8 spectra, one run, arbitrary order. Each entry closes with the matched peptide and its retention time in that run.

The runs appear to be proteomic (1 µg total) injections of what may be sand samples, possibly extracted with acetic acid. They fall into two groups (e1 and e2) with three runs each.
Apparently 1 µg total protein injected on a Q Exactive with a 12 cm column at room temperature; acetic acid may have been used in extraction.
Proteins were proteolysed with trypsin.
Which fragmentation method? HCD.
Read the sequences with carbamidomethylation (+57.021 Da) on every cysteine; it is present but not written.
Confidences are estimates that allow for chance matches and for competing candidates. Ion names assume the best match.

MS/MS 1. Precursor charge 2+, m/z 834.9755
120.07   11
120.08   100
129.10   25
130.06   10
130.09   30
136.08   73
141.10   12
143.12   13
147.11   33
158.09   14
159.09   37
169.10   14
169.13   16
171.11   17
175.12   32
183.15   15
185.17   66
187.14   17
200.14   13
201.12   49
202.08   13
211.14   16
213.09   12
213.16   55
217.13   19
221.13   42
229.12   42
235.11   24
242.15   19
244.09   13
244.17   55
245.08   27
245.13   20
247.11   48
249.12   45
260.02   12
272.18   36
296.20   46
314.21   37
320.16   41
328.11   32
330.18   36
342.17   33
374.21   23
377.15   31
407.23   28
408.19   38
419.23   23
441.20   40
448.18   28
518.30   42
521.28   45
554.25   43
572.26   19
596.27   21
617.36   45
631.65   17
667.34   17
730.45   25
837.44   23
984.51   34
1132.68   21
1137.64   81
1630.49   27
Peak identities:
147.11,y1
518.30,y5
617.36,y6
730.45,y7
1137.64,y10
213.16,b2
314.21,b3
129.10,y1-H2O
130.09,y1-NH3
296.20,b3-H2O
185.17,a2
320.16,int(TFA)
408.19,int(PFY)
419.23,int(VTFA)
521.28,int(PFYL)
120.08,F immonium
136.08,Y immonium
Candidate: IVTFAPFYLVSNLGK, probability 99%
tR = 83.2 min

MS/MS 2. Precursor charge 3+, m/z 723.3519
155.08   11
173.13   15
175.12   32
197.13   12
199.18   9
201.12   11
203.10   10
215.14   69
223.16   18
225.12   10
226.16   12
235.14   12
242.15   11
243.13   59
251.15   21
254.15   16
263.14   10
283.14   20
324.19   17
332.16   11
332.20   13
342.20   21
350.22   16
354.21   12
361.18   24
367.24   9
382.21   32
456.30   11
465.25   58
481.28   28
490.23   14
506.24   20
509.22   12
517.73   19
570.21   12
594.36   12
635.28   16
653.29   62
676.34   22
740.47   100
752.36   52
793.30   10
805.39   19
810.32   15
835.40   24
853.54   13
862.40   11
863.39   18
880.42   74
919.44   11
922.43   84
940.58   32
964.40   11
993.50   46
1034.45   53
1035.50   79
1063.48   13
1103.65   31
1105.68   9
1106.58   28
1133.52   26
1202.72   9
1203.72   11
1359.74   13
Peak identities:
175.12,y1
506.24,y4
635.28,y5
835.40,y7
922.43,y8
251.15,b2
350.22,b3
465.25,b4
676.34,b6
805.39,b7
1034.45,b9
517.73,b9^2
1133.52,b10
509.22,b9-NH3^2
223.16,a2
570.21,int(PNEND)
Candidate: HIVDPNENDVISISEAMER, probability 99%
tR = 55.6 min

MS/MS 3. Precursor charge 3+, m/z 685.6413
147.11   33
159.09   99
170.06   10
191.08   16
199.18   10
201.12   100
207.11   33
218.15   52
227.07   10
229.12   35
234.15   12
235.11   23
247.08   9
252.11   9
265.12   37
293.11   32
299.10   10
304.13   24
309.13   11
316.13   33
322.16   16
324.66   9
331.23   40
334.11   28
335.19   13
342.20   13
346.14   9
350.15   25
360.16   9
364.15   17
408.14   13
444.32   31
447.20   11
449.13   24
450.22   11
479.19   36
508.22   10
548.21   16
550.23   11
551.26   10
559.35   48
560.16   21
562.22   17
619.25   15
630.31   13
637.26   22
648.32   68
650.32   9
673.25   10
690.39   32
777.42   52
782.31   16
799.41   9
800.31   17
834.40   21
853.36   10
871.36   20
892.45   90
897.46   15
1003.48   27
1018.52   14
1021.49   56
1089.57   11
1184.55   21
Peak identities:
147.11,y1
218.15,y2
331.23,y3
444.32,y4
559.35,y5
690.39,y6
777.42,y7
892.45,y8
1021.49,y9
1184.55,y10
508.22,b4
637.26,b5
871.36,b7
201.12,y2-NH3
1003.48,y9-H2O
304.13,b3-H2O
619.25,b5-H2O
782.31,b6-H2O
853.36,b7-H2O
207.11,int(YA-CO)
229.12,int(DL)
235.11,int(YA)
247.08,int(MD)
265.12,int(EY-CO)
293.11,int(EY)
316.13,int(WE)
322.16,int(YW-CO)
334.11,int(DSM)
342.20,int(DLL)
346.14,int(EYA-H2O)
350.15,int(YW)
360.16,int(MDL)
364.15,int(EYA)
408.14,int(YED)
449.13,int(DSMD)
479.19,int(YWE)
550.23,int(WEYA)
159.09,W immonium
Candidate: ASYWEYAYEDSMDLLAK, probability 99%
tR = 81.1 min

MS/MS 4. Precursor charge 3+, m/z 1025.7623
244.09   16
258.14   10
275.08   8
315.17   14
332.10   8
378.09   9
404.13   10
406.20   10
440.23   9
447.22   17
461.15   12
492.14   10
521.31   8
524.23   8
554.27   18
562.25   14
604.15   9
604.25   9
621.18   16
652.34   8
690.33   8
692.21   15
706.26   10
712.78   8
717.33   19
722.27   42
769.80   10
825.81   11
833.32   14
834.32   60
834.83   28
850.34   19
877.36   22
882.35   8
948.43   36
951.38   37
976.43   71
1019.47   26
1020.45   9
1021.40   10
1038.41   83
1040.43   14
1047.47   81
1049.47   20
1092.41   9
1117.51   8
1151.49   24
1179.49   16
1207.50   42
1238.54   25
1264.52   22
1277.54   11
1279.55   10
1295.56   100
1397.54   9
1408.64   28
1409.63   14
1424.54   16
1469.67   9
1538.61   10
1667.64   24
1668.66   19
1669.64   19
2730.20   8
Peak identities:
447.22,y4
562.25,y5
722.27,y6
850.34,y7
951.38,y8
1038.41,y9
1151.49,y10
1238.54,y11
1295.56,y12
1408.64,y13
440.23,b4
554.27,b5
717.33,b6
877.36,b7
976.43,b8
1047.47,b9
524.23,b9^2
1207.50,b10
604.25,b10^2
1264.52,b11
1424.54,b12
712.78,b12^2
1538.61,b13
769.80,b13^2
1667.64,b14
834.32,b14^2
315.17,y3-H2O
833.32,y7-NH3
1021.40,y9-NH3
1277.54,y12-H2O
825.81,b14-NH3^2
882.35,b15-NH3^2
948.43,a8
1019.47,a9
244.09,int(EN)
258.14,int(IGS)
275.08,int(CN)
332.10,int(GCN)
378.09,int(CGC)
404.13,int(CNE)
461.15,int(GCNE)
492.14,int(CGCN)
Candidate: RPGENYCVACGCNEIGSLSTQCDNEGK, probability 99%
tR = 38.2 min

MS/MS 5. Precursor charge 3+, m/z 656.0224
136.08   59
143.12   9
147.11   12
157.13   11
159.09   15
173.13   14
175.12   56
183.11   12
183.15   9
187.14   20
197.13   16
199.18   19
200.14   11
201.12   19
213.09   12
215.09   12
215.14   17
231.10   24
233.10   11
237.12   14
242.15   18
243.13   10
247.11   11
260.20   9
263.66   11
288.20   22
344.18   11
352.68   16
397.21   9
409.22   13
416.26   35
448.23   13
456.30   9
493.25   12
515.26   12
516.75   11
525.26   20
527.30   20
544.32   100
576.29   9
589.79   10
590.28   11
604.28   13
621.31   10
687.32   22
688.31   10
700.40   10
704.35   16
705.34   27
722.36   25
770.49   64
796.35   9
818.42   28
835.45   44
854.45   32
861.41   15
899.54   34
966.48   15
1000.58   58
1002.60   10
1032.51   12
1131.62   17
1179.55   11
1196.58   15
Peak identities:
175.12,y1
288.20,y2
416.26,y3
544.32,y4
770.49,y6
899.54,y7
1000.58,y8
1131.62,y9
242.15,b2
493.25,b4
621.31,b5
722.36,b6
835.45,b7
966.48,b8
1196.58,b10
527.30,y4-NH3
854.45,y14-NH3^2
604.28,b5-NH3
704.35,b6-H2O
705.34,b6-NH3
352.68,b6-H2O^2
818.42,b7-NH3
409.22,b7-H2O^2
525.26,b9-H2O^2
1179.55,b10-NH3
589.79,b10-H2O^2
590.28,b10-NH3^2
187.14,int(TL-CO)
197.13,int(TL-H2O)
213.09,int(TE-H2O)
215.09,int(MT-H2O)
215.14,int(TL)
231.10,int(TE)
233.10,int(MT)
243.13,int(EL)
Candidate: QLNHQTLMTELLQQLR, probability 99%
tR = 69.0 min

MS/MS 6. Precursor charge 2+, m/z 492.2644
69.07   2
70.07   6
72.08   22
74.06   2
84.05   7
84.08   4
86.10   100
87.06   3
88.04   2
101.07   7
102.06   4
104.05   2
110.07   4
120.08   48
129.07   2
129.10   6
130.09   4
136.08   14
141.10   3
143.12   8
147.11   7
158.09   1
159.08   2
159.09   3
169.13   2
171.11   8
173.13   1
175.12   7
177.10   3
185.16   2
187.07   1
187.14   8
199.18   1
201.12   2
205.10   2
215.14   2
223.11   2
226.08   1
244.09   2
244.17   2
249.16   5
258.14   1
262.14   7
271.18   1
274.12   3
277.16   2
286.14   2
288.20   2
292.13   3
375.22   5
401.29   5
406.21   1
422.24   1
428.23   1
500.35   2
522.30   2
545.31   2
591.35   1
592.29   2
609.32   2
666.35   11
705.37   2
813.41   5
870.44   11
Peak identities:
147.11,y1
262.14,y2
375.22,y3
522.30,y4
609.32,y5
666.35,y6
813.41,y7
870.44,y8
171.11,b2
129.10,y1-H2O
130.09,y1-NH3
143.12,a2
177.10,int(GF-CO)
205.10,int(GF)
274.12,int(FGS-H2O)
292.13,int(FGS)
84.08,K-NH3 immonium
86.10,L/I immonium
88.04,D immonium
120.08,F immonium
Candidate: LGFGSFIDK, probability 99%
tR = 52.1 min

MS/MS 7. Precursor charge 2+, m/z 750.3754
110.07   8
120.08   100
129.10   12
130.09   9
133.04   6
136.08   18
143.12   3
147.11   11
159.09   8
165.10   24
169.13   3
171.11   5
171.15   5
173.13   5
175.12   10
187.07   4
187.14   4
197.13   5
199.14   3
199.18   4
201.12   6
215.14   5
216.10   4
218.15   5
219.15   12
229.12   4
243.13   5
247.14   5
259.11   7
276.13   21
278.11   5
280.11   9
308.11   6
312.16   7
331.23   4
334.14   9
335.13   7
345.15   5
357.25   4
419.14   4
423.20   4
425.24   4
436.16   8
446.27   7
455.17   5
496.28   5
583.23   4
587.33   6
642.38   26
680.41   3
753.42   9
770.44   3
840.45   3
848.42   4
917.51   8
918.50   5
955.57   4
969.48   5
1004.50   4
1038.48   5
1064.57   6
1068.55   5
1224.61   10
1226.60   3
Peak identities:
147.11,y1
218.15,y2
331.23,y3
642.38,y6
770.44,y7
917.51,y8
1064.57,y9
1224.61,y10
276.13,b2
436.16,b3
583.23,b4
129.10,y1-H2O
130.09,y1-NH3
201.12,y2-NH3
753.42,y7-NH3
259.11,b2-NH3
419.14,b3-NH3
169.13,int(PV-CO)
197.13,int(PV)
229.12,int(DL)
280.11,int(CF-CO)
308.11,int(CF)
312.16,int(PVD)
425.24,int(PVDL)
455.17,int(CFF)
496.28,int(PVDLA)
120.08,F immonium
133.04,C(cam) immonium
Candidate: FQCFFQPVDLAK, probability 99%
tR = 60.6 min

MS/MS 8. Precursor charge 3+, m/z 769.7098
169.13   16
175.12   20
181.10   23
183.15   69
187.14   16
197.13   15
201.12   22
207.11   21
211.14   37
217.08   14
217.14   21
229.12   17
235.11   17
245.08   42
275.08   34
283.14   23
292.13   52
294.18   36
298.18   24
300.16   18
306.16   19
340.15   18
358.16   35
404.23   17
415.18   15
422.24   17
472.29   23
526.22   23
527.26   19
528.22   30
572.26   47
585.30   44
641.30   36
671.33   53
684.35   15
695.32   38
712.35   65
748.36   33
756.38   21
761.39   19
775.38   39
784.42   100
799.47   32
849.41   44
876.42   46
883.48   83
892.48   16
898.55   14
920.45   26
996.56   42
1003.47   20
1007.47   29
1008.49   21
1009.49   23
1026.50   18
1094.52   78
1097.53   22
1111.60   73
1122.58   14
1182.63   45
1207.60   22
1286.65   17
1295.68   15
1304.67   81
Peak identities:
294.18,y2
422.24,y3
585.30,y4
748.36,y5
849.41,y6
920.45,y7
1007.47,y8
1094.52,y9
1207.60,y10
1304.67,y11
275.08,b2
528.22,b5
641.30,b6
712.35,b7
1003.47,b9
404.23,y3-H2O
1286.65,y11-H2O
695.32,b7-NH3
684.35,a7
298.18,int(PLS)
Candidate: NCGPVIAYQPLSSATYYQFK, probability 99%
tR = 60.8 min